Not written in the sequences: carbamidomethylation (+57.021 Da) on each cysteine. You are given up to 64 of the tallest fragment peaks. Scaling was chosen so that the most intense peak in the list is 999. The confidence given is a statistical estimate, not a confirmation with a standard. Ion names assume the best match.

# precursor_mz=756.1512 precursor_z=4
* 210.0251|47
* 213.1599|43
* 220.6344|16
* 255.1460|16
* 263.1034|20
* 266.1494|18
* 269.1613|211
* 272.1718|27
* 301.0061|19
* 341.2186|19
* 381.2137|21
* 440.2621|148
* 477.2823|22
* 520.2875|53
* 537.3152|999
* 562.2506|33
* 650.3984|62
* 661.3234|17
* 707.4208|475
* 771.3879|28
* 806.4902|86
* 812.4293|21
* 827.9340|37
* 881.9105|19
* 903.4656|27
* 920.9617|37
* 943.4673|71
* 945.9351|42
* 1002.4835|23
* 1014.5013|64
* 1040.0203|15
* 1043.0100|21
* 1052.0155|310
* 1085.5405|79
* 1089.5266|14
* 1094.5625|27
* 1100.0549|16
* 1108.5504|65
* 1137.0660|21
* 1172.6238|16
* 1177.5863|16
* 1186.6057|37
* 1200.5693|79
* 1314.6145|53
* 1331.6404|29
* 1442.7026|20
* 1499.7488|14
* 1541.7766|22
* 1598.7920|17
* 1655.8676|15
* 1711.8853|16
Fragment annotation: y2 272.1718, y4 440.2621, y4(2+) 220.6344, y5 537.3152, y5(2+) 269.1613, y6 650.3984, y7 707.4208, y8 806.4902, b2 213.1599, b3 341.2186, b7 812.4293, b8 943.4673, b9 1014.5013, b10 1085.5405, b11 1200.5693, b12 1314.6145, b13 1442.7026, b14 1541.7766, b14(2+) 771.3879, b15(2+) 827.9340, b16 1711.8853, b17(2+) 920.9617, b19(2+) 1052.0155, b20(2+) 1108.5504, b22(2+) 1186.6057, y2-17 255.1460, y5-17 520.2875, b4-17 381.2137, b19-18(2+) 1043.0100, b22-18(2+) 1177.5863, internal-FD 263.1034, internal-PPA 266.1494
First choice: VLQGEREMAADNKVLGEFDLVGIPPAPR
Confidence in the match: near certain, 99%
Modified residues: none
Chemical formula: C133H217N37O41S
Calculated monoisotopic mass: 3020.5753 Da
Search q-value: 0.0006
Precursor neutral mass: 3020.576 Da

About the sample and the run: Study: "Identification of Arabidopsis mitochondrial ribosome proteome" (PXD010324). Species of origin: Arabidopsis thaliana. Experimental condition: material: purified mitochondria from flowers; dose: 100 mM KCl. The digestion used trypsin. Spectrometer: Q Exactive.